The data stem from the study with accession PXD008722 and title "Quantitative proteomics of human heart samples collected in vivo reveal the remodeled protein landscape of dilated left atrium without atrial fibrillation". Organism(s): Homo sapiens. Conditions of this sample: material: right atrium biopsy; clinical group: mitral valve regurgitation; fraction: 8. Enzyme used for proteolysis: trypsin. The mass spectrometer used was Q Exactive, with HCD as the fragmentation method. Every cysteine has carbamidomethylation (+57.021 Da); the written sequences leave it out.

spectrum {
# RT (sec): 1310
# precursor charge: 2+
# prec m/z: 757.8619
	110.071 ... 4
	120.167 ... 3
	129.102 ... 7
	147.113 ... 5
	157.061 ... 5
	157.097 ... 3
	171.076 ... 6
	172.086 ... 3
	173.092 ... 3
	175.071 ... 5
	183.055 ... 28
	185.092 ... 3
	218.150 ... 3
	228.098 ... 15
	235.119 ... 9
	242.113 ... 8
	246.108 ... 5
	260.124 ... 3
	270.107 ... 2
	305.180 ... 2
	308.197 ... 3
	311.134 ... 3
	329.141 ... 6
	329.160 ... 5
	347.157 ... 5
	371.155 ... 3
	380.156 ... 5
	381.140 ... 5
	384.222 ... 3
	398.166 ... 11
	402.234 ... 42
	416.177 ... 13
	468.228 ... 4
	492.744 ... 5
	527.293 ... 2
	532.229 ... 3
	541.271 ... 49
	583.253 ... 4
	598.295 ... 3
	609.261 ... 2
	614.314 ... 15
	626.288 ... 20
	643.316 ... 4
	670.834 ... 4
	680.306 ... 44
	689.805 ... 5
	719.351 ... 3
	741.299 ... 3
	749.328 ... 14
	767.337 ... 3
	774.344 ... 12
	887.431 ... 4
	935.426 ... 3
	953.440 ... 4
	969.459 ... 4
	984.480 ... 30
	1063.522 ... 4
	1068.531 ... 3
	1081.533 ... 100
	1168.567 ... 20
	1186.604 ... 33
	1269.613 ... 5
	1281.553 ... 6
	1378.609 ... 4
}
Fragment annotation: 129.102 is y1-18; 147.113 is y1; 157.061 is b2-18; 157.097 is internal-SP-28; 173.092 is internal-AT; 175.071 is b2; 185.092 is internal-SP; 218.150 is y2; 228.098 is b3-18; 242.113 is internal-SAT-18; 246.108 is b3; 260.124 is internal-SAT; 305.180 is y3; 308.197 is internal-PPI; 329.141 is b4-18; 347.157 is b4; 371.155 is internal-DPSA; 384.222 is y4-18; 402.234 is y4; 416.177 is b5-18; 468.228 is internal-PPIC; 492.744 is y9(2+); 541.271 is y10(2+); 583.253 is internal-PICPD; 614.314 is y6; 670.834 is y13(2+); 680.306 is internal-PPICPD; 774.344 is y7; 887.431 is y8; 984.480 is y9; 1063.522 is y10-18; 1081.533 is y10; 1168.567 is y11; 1269.613 is y12
Rank 1: SSATSPPICPDPSAK - almost certain, 99%
Formula: C63H103N17O24S | Error: +0.7 ppm | Intensity explained: 68% | From protein: Nascent polypeptide-associated complex subunit alpha, muscle-specific form (NACA, E9PAV3) | Location: 1709-1723